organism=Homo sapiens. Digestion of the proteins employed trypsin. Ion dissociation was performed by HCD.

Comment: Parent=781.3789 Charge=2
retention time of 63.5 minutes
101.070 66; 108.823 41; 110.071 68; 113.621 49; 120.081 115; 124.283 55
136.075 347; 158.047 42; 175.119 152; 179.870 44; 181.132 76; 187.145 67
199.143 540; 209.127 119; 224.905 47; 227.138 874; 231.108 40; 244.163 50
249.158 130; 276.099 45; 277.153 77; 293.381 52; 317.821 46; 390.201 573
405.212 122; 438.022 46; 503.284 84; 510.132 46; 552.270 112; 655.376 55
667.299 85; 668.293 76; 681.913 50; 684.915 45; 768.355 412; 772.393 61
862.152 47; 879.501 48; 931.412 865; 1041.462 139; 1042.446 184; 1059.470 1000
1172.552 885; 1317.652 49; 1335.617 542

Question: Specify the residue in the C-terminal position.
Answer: Residue: arginine (R).

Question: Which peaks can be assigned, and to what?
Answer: y1+ at 175.119 | y4+ at 552.270 | y5+ at 667.299 | y6+ at 768.355 | y7+ at 931.412 | y8+ at 1059.470 | y9+ at 1172.552 | y10+ at 1335.617 | b2+ at 227.138 | b3+ at 390.201 | b4+ at 503.284 | y8-H2O+ at 1041.462 | y8-NH3+ at 1042.446 | b2-H2O+ at 209.127 | a2+ at 199.143 | internal-LY-CO at 249.158 | internal-LY at 277.153 | internal-YLQ at 405.212 | imm Q at 101.070 | imm F at 120.081 | imm Y at 136.075

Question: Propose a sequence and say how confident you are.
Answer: (+42.01)-ALYLQYTDETFR
Probability correct: 0.99
Next best: nothing close

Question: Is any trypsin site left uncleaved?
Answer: There are none.

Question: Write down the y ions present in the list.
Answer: y1, y4, y5, y6, y7, y8, y9 and y10.

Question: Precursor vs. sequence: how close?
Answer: Error -1.8 ppm vs. calculated m/z 781.3803.